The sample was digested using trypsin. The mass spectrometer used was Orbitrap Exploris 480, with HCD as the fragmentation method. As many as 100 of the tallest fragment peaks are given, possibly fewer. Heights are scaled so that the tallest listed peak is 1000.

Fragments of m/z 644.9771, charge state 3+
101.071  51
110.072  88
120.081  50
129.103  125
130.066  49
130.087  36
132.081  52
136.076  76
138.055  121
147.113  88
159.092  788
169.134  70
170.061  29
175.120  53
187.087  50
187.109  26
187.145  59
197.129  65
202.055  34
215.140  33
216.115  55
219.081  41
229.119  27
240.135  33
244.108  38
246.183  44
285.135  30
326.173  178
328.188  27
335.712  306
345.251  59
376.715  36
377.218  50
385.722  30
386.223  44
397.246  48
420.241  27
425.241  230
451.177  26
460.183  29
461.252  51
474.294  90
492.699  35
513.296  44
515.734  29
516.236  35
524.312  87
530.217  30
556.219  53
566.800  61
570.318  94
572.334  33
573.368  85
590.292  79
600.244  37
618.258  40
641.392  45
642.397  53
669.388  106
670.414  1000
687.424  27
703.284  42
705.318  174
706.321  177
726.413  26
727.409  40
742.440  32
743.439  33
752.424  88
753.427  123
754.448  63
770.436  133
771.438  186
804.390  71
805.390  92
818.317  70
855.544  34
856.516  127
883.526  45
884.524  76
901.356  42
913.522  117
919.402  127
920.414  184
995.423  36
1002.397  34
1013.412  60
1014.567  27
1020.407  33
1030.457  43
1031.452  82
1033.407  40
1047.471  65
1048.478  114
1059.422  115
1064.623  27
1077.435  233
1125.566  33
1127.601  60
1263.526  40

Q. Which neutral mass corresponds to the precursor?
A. First m/z − 1.00728, then × 3: 1931.909 Da.

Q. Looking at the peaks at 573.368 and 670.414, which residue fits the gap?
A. The gap is 97.046, which matches proline (P), residue mass 97.053.

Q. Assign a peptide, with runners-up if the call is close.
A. AM[Oxidation]EAHFDTTGWPVEVVK
How sure: strong
Not ruled out: none

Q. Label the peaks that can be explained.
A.
147.113	y1
246.183	y2
345.251	y3
474.294	y4
573.368	y5
670.414	y6
335.712	y6++
913.522	y8
1014.567	y9
219.081	b2
556.219	b5
703.284	b6
818.317	b7
460.183	b8++
1020.407	b9
1077.435	b10
1263.526	b11
129.103	y1-H2O
130.087	y1-NH3
420.241	y7-NH3++
901.356	b8-H2O
451.177	b8-H2O++
1002.397	b9-H2O
1059.422	b10-H2O
530.217	b10-H2O++
169.134	PV-CO internal
197.129	PV internal
216.115	GW-CO internal
229.119	VE internal
244.108	GW internal
285.135	HF internal
326.173	PVE internal
328.188	VEV internal
425.241	PVEV internal
524.312	PVEVV internal
110.072	imm(H)
120.081	imm(F)
159.092	imm(W)

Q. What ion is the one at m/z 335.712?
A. Ion y6++ is the peak at m/z 335.712: the last 6 residues (PVEVVK), charge 2+.

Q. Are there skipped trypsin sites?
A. None.